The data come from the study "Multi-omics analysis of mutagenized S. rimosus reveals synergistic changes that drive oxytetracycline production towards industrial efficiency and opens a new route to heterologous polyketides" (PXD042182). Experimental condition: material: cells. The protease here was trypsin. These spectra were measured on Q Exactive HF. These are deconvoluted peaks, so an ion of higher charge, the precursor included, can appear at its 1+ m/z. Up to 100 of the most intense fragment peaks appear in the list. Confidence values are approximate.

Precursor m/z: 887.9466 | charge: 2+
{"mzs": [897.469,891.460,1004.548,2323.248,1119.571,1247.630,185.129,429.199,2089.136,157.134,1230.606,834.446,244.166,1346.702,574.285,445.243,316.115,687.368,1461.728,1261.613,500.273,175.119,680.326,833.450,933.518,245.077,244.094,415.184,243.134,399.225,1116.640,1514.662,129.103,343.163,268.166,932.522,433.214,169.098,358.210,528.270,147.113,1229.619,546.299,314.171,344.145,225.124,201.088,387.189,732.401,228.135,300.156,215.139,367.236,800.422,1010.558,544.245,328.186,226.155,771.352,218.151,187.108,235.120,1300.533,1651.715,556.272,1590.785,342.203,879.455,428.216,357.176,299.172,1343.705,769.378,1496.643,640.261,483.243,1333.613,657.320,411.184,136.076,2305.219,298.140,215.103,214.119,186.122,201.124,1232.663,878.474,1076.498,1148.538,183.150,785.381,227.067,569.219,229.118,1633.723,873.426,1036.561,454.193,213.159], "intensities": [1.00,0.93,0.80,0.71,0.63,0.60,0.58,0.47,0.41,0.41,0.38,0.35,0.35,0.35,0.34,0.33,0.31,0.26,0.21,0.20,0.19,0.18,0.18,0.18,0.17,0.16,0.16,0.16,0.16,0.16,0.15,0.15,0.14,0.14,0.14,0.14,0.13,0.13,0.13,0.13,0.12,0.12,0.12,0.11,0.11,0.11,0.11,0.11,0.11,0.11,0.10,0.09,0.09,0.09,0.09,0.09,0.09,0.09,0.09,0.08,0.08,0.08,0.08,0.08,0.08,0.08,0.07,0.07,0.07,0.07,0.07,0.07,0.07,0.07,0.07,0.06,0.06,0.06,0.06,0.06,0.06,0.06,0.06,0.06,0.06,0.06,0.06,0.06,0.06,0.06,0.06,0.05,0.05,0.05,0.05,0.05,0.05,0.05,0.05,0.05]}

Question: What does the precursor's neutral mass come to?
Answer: 1773.879 Da; that is (m/z − 1.00728) times 2.

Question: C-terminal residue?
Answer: Lysine (K).

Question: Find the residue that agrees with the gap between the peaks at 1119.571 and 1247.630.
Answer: Gap of 128.059 observed, consistent with residue mass 128.059 for glutamine (Q).

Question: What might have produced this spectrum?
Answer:
1) LAEDVQDLGFIESNPK [99%]

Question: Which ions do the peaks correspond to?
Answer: y1-H2O = 129.103, y1 = 147.113, a2 = 157.134, b2 = 185.129, int. DV-CO = 187.108, int. AE = 201.088, int. DL-CO = 201.124, int. DV = 215.103, int. IE-CO = 215.139, int. IE-H2O = 225.124, y2-H2O = 226.155, int. ED-H2O = 227.067, int. VQ = 228.135, int. DL = 229.118, int. IE = 243.134, int. QD = 244.094, y2 = 244.166, int. ED = 245.077, b3 = 314.171, int. AED = 316.115, int. DVQ = 343.163, int. EDV = 344.145, int. QDL = 357.176, y3 = 358.210, b4-H2O = 411.184, int. AEDV = 415.184, y4-NH3 = 428.216, b4 = 429.199, y4 = 445.243, a5 = 500.273, b5 = 528.270, y5-H2O = 556.272, y5 = 574.285, y6 = 687.368, b7 = 771.352, y7 = 834.446, y8 = 891.460, y9 = 1004.548, y10 = 1119.571, y11-H2O = 1229.619, y11-NH3 = 1230.606, y11 = 1247.630, y12 = 1346.702, y13 = 1461.728, y14 = 1590.785

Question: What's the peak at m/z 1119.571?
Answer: m/z 1119.571 = y10; the last 10 residues (DLGFIESNPK), charge 1+.

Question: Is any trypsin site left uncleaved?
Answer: No missed cleavages.

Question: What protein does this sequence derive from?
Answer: Translation initiation factor IF-3 (infC, A0ABY3ZBD8), residues 112 to 127.